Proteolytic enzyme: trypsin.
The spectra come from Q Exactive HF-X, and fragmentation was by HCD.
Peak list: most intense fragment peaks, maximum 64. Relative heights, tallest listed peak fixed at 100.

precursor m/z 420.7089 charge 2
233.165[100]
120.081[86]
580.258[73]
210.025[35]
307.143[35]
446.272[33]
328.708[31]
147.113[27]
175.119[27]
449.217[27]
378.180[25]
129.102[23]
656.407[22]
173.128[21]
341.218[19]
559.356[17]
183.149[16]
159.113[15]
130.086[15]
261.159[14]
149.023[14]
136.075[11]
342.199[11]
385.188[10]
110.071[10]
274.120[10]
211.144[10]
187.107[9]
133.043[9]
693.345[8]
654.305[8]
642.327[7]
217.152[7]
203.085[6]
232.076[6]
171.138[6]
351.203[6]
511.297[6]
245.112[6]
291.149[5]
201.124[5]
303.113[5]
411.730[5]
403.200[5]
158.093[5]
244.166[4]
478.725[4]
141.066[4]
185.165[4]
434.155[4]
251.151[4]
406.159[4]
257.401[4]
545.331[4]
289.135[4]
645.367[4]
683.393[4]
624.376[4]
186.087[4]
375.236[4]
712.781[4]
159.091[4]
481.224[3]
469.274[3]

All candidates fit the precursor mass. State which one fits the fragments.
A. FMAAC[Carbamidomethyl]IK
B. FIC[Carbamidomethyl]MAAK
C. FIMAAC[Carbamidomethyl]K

(C)
Per candidate, the matched b and y ions number 2 for A, 4 for B and 7 for C.

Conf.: 99%
Labelled peaks:
147.11 y1+
307.14 y2+
378.18 y3+
449.22 y4+
580.26 y5+
693.35 y6+
261.16 b2+
129.10 y1-H2O+
130.09 y1-NH3+
289.14 y2-H2O+
233.17 a2+
203.09 int MA
232.08 int AC[Carbamidomethyl]
274.12 int MAA
303.11 int AAC[Carbamidomethyl]
434.16 int MAAC[Carbamidomethyl]
120.08 Imm-F
133.04 Imm-C(cam)